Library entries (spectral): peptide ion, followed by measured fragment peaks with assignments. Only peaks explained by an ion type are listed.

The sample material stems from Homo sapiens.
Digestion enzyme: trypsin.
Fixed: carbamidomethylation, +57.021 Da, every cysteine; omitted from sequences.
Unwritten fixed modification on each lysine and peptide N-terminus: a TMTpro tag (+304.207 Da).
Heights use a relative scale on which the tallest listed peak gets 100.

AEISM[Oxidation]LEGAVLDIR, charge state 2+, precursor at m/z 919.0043
• 1644.870, 3 (b13-18)
• 1485.809, 11 (b12-64)
• 1397.768, 6 (y13-64)
• 1268.719, 10 (y12-64)
• 1158.628, 7 (b9-64)
• 1155.634, 10 (y11-64)
• 1087.595, 6 (b8-64)
• 1068.599, 4 (y10-64)
• 1030.572, 4 (b7-64)
• 985.565, 7 (y9)
• 901.530, 5 (b6-64)
• 887.510, 16 (p-64(2+) M+1)
• 887.006, 12 (p-64(2+))
• 852.442, 4 (b5)
• 788.449, 3 (b5-64)
• 743.440, 17 (y7)
• 705.409, 7 (b4)
• 687.396, 4 (b4-18)
• 618.377, 15 (b3)
• 590.383, 4 (a3)
• 505.294, 21 (b2)
• 477.299, 7 (a2)
• 376.250, 10 (b1)
• 348.256, 5 (a1)
• 305.214, 14 (whole tag)
• 288.202, 100 (y2)
• 271.176, 4 (y2-17)
• 175.118, 19 (y1)
• 158.092, 5 (y1-17)
Estimated confidence: very strong

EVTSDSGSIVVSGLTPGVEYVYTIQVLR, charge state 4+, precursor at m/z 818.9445
• 1536.838, 68 (y13)
• 1439.786, 19 (y12)
• 1382.763, 6 (y11)
• 1378.733, 6 (b11)
• 1283.695, 47 (y10)
• 1280.668, 11 (b10 M+1)
• 1279.668, 10 (b10)
• 1180.599, 19 (b9)
• 1162.589, 12 (b9-18)
• 1154.654, 47 (y9)
• 1067.515, 56 (b8)
• 1049.504, 100 (b8-18)
• 1039.520, 8 (a8)
• 991.591, 40 (y8)
• 980.484, 15 (b7)
• 923.463, 10 (b6)
• 892.523, 79 (y7)
• 836.430, 41 (b5)
• 729.461, 34 (y6)
• 721.404, 13 (b4)
• 645.323, 6 (internal PGVEYV)
• 634.372, 20 (b3)
• 628.413, 14 (y5)
• 546.255, 11 (internal PGVEY)
• 533.324, 24 (b2)
• 515.329, 9 (y4)
• 434.256, 11 (b1)
• 383.192, 19 (internal PGVE)
• 355.197, 7 (internal TPGV)
• 272.159, 6 (internal GLT)
• 254.149, 14 (internal PGV)
• 175.118, 12 (y1)
Estimated confidence: very strong

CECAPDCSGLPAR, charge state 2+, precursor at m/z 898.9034
• 1341.522, 12 (b9)
• 1332.563, 13 (y12)
• 1204.524, 23 (y11 M+1)
• 1203.526, 20 (y11)
• 972.455, 27 (y9)
• 955.424, 11 (y9-17)
• 825.354, 31 (b4)
• 760.375, 100 (y7)
• 754.318, 18 (b3)
• 465.244, 19 (b1)
• 343.207, 22 (y3)
• 326.181, 24 (y3-17)
• 305.214, 24 (whole tag)
• 175.118, 57 (y1)
Estimated confidence: very strong

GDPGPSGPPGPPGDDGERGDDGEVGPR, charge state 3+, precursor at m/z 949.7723
• 1611.666, 9 (y16-17 M+1)
• 1610.666, 8 (y16-17)
• 1359.591, 11 (y13 M+1)
• 1358.590, 10 (y13)
• 1341.569, 9 (y13-17)
• 1244.564, 14 (y12 M+1)
• 1243.562, 13 (y12)
• 1227.540, 19 (y12-17 M+1)
• 1226.542, 19 (y12-17)
• 1225.552, 11 (y12-18)
• 1186.025, 12 (y25(2+))
• 1178.023, 35 (y25-17(2+) M+1)
• 1177.523, 15 (y25-17(2+))
• 1128.494, 14 (y24-18(2+))
• 901.399, 21 (y9)
• 872.443, 21 (b7)
• 729.351, 57 (y7)
• 631.336, 25 (b4)
• 622.788, 30 (y12(2+) M+1)
• 622.286, 21 (y12(2+))
• 614.325, 100 (y6)
• 493.240, 8 (internal PGPSGP)
• 477.262, 90 (b2)
• 428.261, 43 (y4)
• 367.161, 10 (internal DPGP)
• 329.192, 13 (y3)
• 312.166, 21 (y3-17)
• 305.214, 13 (whole tag)
• 272.171, 8 (y2)
• 255.144, 19 (y2-17)
• 252.133, 10 (internal PGP)
• 175.118, 15 (y1)
Estimated confidence: very strong